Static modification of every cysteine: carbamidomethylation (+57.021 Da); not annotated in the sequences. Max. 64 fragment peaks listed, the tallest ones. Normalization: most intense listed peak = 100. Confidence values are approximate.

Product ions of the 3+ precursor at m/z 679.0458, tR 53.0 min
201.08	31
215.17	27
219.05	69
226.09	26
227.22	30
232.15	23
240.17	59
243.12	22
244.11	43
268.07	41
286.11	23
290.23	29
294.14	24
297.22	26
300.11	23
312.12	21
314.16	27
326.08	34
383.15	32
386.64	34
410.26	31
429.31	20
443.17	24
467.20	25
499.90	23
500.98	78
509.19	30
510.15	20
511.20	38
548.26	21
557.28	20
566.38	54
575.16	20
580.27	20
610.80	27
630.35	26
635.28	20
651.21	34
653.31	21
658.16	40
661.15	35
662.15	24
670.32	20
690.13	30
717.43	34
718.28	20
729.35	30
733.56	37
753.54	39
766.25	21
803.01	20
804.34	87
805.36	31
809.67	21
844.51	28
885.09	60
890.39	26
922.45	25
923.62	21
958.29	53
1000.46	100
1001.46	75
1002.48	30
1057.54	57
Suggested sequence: ENLPAGAIVGLPVSSGVIEGR - 90%
Mods: none
Error: +2.3 ppm
Bond coverage: 9 of 20
Source protein: Rifampicin phosphotransferase (rph, O34309)
Position in protein: 758-778
Species: Bacillus subtilis
Measured neutral mass: 2034.116 Da
Stretches of unproven order: E1-N2, L3-A7, V9-G10, P12-V13, G16-E19, G20-R21
Fragment matches:
201.08	31 <?>
215.17	27 <y2-NH3>
219.05	69 <?>
226.09	26 <b2-H2O>
227.22	30 <?>
232.15	23 <y2>
240.17	59 <?>
243.12	22 <?>
244.11	43 <b2>
268.07	41 <?>
286.11	23 <?>
290.23	29 <?>
294.14	24 <?>
297.22	26 <?>
300.11	23 <?>
312.12	21 <?>
314.16	27 <?>
326.08	34 <?>
383.15	32 <?>
386.64	34 <?>
410.26	31 <?>
429.31	20 <?>
443.17	24 <?>
467.20	25 <?>
499.90	23 <?>
500.98	78 <y10^2+>
509.19	30 <?>
510.15	20 <?>
511.20	38 <?>
548.26	21 <?>
557.28	20 <y11^2+>
566.38	54 <?>
575.16	20 <?>
580.27	20 <?>
610.80	27 <?>
630.35	26 <y6>
635.28	20 <b7-H2O or y13^2+>
651.21	34 <?>
653.31	21 <b7>
658.16	40 <?>
661.15	35 <?>
662.15	24 <?>
670.32	20 <?>
690.13	30 <?>
717.43	34 <y7>
718.28	20 <y7 iso1>
729.35	30 <?>
733.56	37 <?>
753.54	39 <?>
766.25	21 <b8>
803.01	20 <?>
804.34	87 <y8>
805.36	31 <y8 iso1>
809.67	21 <?>
844.51	28 <?>
885.09	60 <?>
890.39	26 <?>
922.45	25 <b10>
923.62	21 <?>
958.29	53 <?>
1000.46	100 <y10>
1001.46	75 <y10 iso1>
1002.48	30 <?>
1057.54	57 <?>

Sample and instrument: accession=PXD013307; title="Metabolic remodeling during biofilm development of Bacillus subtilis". The origin of the sample is Bacillus subtilis subsp. subtilis NCIB 3610 = ATCC 6051 = DSM 10. Digestion: trypsin. Fragmentation type: HCD. MS2 resolution: low (0.5 m/z tolerance).